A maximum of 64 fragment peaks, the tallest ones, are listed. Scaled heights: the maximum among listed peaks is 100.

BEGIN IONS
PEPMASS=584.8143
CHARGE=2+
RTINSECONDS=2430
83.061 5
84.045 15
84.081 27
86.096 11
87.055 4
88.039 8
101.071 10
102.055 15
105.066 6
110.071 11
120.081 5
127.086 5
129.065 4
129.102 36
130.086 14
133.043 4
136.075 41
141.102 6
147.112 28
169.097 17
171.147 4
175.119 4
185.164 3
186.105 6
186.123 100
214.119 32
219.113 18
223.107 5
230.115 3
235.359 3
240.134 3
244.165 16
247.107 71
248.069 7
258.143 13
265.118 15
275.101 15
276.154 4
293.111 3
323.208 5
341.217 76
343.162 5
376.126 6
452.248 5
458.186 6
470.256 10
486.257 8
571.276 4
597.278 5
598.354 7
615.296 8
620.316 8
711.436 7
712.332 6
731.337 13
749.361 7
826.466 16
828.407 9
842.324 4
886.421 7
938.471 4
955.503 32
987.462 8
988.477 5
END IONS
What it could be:
1) NVEDLKEPPK (99%)
Calculated mass: 1167.6136 Da
Species: Homo sapiens
Cleavage: one end was not made by the enzyme
Fragment matches: y1 at 147.11 | y2 at 244.17 | y3 at 341.22 | y4 at 470.26 | y5 at 598.35 | y6 at 711.44 | y7 at 826.47 | y8 at 955.50 | b2 at 214.12 | b3 at 343.16 | b4 at 458.19 | b5 at 571.28 | b7 at 828.41 | y1-H2O at 129.10 | y1-NH3 at 130.09 | y3-H2O at 323.21 | y4-H2O at 452.25 | y8-NH3 at 938.47 | a1 at 87.06 | a2 at 186.12 | int(KE-H2O) at 240.13 | int(KE) at 258.14 | int(EDLK) at 486.26 | imm. E-H2O at 84.05 | imm. K-NH3 at 84.08 | imm. L/I at 86.10 | imm. D at 88.04 | imm. E at 102.06

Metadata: Sample source (organism): Homo sapiens. Protease for the digest: trypsin. Measurements were performed with Q Exactive HF as the instrument.